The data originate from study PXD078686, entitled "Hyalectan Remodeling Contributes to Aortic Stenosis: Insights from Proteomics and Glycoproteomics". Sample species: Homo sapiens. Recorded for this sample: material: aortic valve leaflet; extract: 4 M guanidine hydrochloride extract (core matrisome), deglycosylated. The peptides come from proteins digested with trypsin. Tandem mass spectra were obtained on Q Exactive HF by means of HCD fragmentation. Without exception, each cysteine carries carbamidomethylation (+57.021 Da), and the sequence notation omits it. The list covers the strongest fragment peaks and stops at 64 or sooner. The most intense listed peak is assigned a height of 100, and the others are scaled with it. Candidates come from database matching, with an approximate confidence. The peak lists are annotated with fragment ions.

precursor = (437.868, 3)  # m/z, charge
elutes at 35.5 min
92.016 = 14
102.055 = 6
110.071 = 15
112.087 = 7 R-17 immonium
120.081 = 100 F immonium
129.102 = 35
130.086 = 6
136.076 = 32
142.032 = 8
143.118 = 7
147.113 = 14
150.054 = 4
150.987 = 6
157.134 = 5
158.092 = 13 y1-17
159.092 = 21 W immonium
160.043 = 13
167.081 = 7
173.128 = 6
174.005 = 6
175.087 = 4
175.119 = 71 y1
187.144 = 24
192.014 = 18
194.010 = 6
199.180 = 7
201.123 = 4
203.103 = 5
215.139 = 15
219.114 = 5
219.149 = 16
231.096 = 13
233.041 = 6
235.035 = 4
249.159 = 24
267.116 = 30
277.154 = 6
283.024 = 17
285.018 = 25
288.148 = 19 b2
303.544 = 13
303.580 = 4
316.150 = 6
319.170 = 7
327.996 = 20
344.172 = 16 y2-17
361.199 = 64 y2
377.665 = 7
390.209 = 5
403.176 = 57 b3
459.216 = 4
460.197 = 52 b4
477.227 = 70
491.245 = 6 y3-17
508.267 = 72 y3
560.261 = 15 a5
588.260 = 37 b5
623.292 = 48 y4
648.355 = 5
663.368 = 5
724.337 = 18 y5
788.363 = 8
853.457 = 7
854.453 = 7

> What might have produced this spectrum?
RMDGQTDFWR
Probability correct: 99%